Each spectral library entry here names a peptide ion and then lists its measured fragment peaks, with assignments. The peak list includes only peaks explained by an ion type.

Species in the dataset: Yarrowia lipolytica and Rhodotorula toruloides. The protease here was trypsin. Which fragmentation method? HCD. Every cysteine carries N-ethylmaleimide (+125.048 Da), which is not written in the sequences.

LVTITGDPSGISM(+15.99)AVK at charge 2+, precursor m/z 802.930
185.163 : 368 [a2]; 187.142 : 251 [internal TI-CO]; 213.158 : 305 [b2]; 215.138 : 159 [internal TI]; 274.102 : 103 [internal TGD]; 296.194 : 322 [b3-H2O]; 314.205 : 336 [b3]; 316.182 : 118 [internal TIT]; 409.283 : 130 [b4-H2O]; 528.334 : 167 [b5]
551.280 : 131 [y5]; 841.471 : 300 [y9-CH4SO]; 905.468 : 999 [y9]; 1020.488 : 222 [y10]; 1077.516 : 534 [y11]; 1178.560 : 875 [y12]; 1288.638 : 205 [b13]; 1291.637 : 194 [y13]; 1392.682 : 175 [y14]
Assignment confidence: near certain

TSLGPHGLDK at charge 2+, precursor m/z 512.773
110.071 : 50 [Imm-H]; 129.102 : 81 [y1-H2O]; 130.086 : 84 [y1-NH3]; 143.117 : 22 [internal LG-CO]; 147.112 : 156 [y1]; 161.092 : 252 [a2]; 171.076 : 53 [b2-H2O]; 171.112 : 24 [internal LG]; 173.128 : 45 [internal SL-CO]; 189.086 : 345 [b2]
195.087 : 14 [internal HG]; 201.123 : 37 [internal SL]; 244.130 : 15 [y2-H2O]; 258.144 : 14 [internal SLG]; 262.139 : 91 [y2]; 284.160 : 207 [b3-H2O]; 292.140 : 19 [internal GPH]; 302.170 : 21 [b3]; 333.682 : 74 [y6^2]; 341.181 : 24 [b4-H2O]
349.160 : 16 [internal GPHG]; 359.192 : 52 [b4]; 362.192 : 176 [y7^2]; 375.223 : 17 [y3]; 405.224 : 30 [internal LGPH]; 409.731 : 15 [y8-H2O^2]; 418.735 : 664 [y8^2]; 423.200 : 20 [internal HGLD]; 432.245 : 199 [y4]; 453.245 : 48 [y9-H2O^2]
462.250 : 391 [y9^2]; 503.769 : 266 [parent-H2O^2]; 565.311 : 21 [a6]; 569.303 : 84 [y5]; 593.302 : 58 [b6]; 648.348 : 26 [y6-H2O]; 650.321 : 28 [b7]; 666.357 : 358 [y6]; 705.365 : 61 [y7-H2O]; 723.377 : 999 [y7]
763.408 : 58 [b8]; 818.450 : 29 [y8-H2O]; 836.459 : 569 [y8]; 860.422 : 18 [b9-H2O]; 878.434 : 184 [b9]; 923.491 : 112 [y9]
Assignment confidence: near certain

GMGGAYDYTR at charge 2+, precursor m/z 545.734
136.074 : 41 [Imm-Y]; 161.073 : 257 [a2]; 175.118 : 29 [y1]; 186.086 : 19 [internal GGA]; 189.068 : 100 [b2]; 246.089 : 44 [b3]; 276.165 : 23 [y2]; 303.111 : 14 [b4]; 346.153 : 16 [a5]; 359.163 : 29 [y5^2]
374.148 : 24 [b5]; 394.680 : 14 [y6^2]; 439.229 : 117 [y3]; 451.703 : 12 [y8^2]; 517.222 : 17 [y9^2]; 536.728 : 39 [parent-H2O^2]; 554.255 : 190 [y4]; 717.319 : 372 [y5]; 788.355 : 119 [y6]; 845.376 : 163 [y7]
885.372 : 12 [y8-NH3]; 902.397 : 999 [y8]
Assignment confidence: near certain

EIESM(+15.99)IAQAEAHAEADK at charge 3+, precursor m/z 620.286
110.071 : 30 [Imm-H]; 129.102 : 68 [y1-H2O]; 130.086 : 53 [y1-NH3]; 147.112 : 115 [y1]; 157.133 : 40 [internal IA-CO]; 185.127 : 46 [internal IA]; 199.071 : 39 [internal ES-H2O]; 200.103 : 100 [internal AQ]; 215.139 : 830 [a2]; 217.063 : 44 [internal SM(+15.99)-H2O]
217.083 : 29 [internal ES]; 225.123 : 213 [b2-H2O]; 233.131 : 74 [internal M(+15.99)I-CO]; 235.074 : 180 [internal SM(+15.99)]; 243.133 : 186 [b2]; 261.126 : 32 [internal M(+15.99)I]; 262.139 : 81 [y2]; 271.139 : 33 [internal AQA]; 332.163 : 29 [internal M(+15.99)IA]; 333.176 : 86 [y3]
335.661 : 50 [y6^2]; 346.107 : 207 [internal ESM(+15.99)-H2O]; 348.159 : 74 [internal SM(+15.99)I]; 354.166 : 106 [b3-H2O]; 364.117 : 98 [internal ESM(+15.99)]; 371.180 : 78 [y7^2]; 372.178 : 36 [b3]; 409.181 : 28 [internal AEAH]; 419.196 : 42 [internal SM(+15.99)IA]; 435.700 : 49 [y8^2]
441.197 : 81 [b4-H2O]; 462.219 : 68 [y4]; 471.220 : 205 [y9^2]; 477.203 : 42 [internal IESM(+15.99)]; 496.565 : 111 [y14^3]; 526.245 : 133 [y10-H2O^2]; 526.737 : 245 [y10-NH3^2]; 533.257 : 139 [y5]; 535.249 : 199 [y10^2]; 570.768 : 999 [y11^2]
577.275 : 52 [y16^3]; 588.234 : 102 [b5-H2O]; 606.243 : 28 [b5]; 627.310 : 661 [y12^2]; 668.827 : 64 [y13-CH4SO^2]; 670.316 : 152 [y6]; 700.827 : 248 [y13^2]; 712.344 : 210 [y14-CH4SO^2]; 735.336 : 37 [y14-H2O^2]; 741.353 : 198 [y7]
744.344 : 633 [y14^2]; 776.867 : 136 [y15-CH4SO^2]; 799.859 : 215 [y15-H2O^2]; 808.864 : 523 [y15^2]; 852.384 : 31 [y8-H2O]; 870.396 : 237 [y8]; 941.431 : 501 [y9]; 1051.476 : 46 [y10-H2O]; 1052.468 : 101 [y10-NH3]; 1069.489 : 250 [y10]
1140.524 : 326 [y11]; 1253.613 : 94 [y12]
Assignment confidence: near certain

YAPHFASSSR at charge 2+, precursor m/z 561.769
110.070 : 29 [Imm-H]; 136.074 : 57 [Imm-Y]; 157.108 : 13 [y1-H2O]; 158.091 : 15 [y1-NH3]; 175.118 : 51 [y1]; 207.112 : 87 [a2]; 235.117 : 187 [internal PH]; 262.153 : 11 [y2]; 285.132 : 11 [internal HF]; 349.186 : 24 [y3]
382.185 : 17 [internal PHF]; 396.192 : 302 [y7^2]; 435.713 : 94 [y8-H2O^2]; 444.718 : 999 [y8^2]; 480.237 : 79 [y9^2]; 507.251 : 128 [y5]; 552.768 : 24 [parent-H2O^2]; 616.284 : 21 [b5]; 654.319 : 377 [y6]; 791.377 : 102 [y7]
888.430 : 192 [y8]
Assignment confidence: near certain